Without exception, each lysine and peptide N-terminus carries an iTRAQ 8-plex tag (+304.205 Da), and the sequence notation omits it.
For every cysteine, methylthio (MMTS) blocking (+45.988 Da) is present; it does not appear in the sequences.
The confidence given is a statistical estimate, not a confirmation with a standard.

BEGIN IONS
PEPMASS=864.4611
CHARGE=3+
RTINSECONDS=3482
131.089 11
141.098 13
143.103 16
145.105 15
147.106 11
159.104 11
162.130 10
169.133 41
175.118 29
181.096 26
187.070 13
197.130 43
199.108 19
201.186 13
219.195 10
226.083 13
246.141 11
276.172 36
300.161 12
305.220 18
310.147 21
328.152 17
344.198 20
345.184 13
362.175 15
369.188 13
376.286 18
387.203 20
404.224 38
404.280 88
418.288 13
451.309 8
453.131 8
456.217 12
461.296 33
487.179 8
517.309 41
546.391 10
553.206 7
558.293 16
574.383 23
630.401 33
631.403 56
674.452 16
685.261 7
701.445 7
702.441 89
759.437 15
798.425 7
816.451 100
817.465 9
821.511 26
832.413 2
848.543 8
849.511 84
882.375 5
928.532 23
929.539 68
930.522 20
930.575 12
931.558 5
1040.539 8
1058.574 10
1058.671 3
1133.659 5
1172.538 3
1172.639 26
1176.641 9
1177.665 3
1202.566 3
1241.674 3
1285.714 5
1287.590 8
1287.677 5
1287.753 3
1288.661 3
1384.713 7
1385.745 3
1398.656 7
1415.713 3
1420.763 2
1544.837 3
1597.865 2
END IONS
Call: VGIGAFPTEQDNEIGELLQTR [99%]
PTMs: only the fixed ones; Molecular formula: C106[13C]7H183N30[15N]O38; Precursor error: +2.7 ppm; Share of listed intensity explained: 62%; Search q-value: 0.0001; Protein's organism: Homo sapiens; Residues whose order the peaks leave open: P7-E9
Assigned peaks: 175.118 is y1 +R | 276.172 is y2 +T | 404.224 is y3 +Q | 517.309 is y4 +L | 630.401 is y5 +L | 759.437 is y6 +E | 816.451 is y7 +G | 929.539 is y8 +I | 1058.574 is y9 +E | 1172.639 is y10 +N | 1287.677 is y11 +D | 1415.713 is y12 +Q | 404.280 is b1 +V | 461.296 is b2 +G | 574.383 is b3 +I | 631.403 is b4 +G | 702.441 is b5 +A | 849.511 is b6 +F | 1176.641 is b9 +PTE | 387.203 is y3-NH3 | 376.286 is a1 | 546.391 is a3 | 674.452 is a5 | 821.511 is a6 | 181.096 is int. PT-H2O | 187.070 is int. GE | 199.108 is int. PT | 487.179 is int. EQDN

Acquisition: This sample is of Homo sapiens origin. Recorded for this sample: strain: Calu-3; material: cells. The proteins were cleaved with trypsin. Acquisition instrument: TripleTOF 5600.